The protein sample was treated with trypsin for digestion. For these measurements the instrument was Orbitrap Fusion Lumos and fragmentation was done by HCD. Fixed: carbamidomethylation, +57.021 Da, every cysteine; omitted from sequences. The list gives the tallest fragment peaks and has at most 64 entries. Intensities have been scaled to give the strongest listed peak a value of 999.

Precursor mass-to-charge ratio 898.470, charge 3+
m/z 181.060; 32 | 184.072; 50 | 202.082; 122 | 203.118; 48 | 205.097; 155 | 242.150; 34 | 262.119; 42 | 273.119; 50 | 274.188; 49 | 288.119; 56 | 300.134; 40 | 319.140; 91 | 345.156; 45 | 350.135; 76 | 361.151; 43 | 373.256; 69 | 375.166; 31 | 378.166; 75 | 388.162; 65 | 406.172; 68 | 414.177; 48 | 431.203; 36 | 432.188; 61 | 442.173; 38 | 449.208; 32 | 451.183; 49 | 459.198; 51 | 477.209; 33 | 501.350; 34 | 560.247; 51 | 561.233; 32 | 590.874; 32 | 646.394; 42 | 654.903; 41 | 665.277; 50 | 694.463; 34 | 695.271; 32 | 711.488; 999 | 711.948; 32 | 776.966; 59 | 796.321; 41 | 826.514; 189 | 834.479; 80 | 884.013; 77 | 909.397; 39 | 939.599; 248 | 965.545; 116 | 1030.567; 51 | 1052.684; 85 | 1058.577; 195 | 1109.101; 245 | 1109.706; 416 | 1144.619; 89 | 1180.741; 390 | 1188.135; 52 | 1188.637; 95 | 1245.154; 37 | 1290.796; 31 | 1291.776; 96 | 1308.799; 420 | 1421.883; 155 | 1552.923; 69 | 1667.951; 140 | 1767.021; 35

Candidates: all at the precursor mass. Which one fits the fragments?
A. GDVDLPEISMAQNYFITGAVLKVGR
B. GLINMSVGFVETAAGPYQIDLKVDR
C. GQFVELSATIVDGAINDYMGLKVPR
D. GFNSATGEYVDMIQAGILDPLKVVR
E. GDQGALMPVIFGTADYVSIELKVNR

GFNSATGEYVDMIQAGILDPLKVVR, option D. In terms of matched b and y ions, the counts are 0 for A, 0 for B, 0 for C, 29 for D and 0 for E.

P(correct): 99%
Peak annotations: {"274.188": "y_2", "373.256": "y_3", "501.350": "y_4", "711.488": "y_6", "826.514": "y_7", "939.599": "y_8", "1052.684": "y_9", "1109.706": "y_10", "1180.741": "y_11", "590.874": "y_11 2+", "1308.799": "y_12", "654.903": "y_12 2+", "1421.883": "y_13", "1552.923": "y_14", "776.966": "y_14 2+", "1667.951": "y_15", "834.479": "y_15 2+", "1767.021": "y_16", "884.013": "y_16 2+", "965.545": "y_17 2+", "1058.577": "y_19 2+", "1109.101": "y_20 2+", "1144.619": "y_21 2+", "1188.135": "y_22 2+", "1245.154": "y_23 2+", "205.097": "b_2", "319.140": "b_3", "406.172": "b_4", "477.209": "b_5", "694.463": "y_6-NH3", "1290.796": "y_12-H2O", "1291.776": "y_12-NH3", "646.394": "y_12-NH3 2+", "388.162": "b_4-H2O", "459.198": "b_5-H2O", "560.247": "b_6-H2O", "561.233": "b_6-NH3", "184.072": "internal NS-H2O", "202.082": "internal NS", "242.150": "internal IQ", "262.119": "internal FN", "273.119": "internal NSA", "288.119": "internal TGE", "350.135": "internal GEY", "378.166": "internal YVD", "451.183": "internal TGEY", "1188.637": "y_22 2+ iso1"}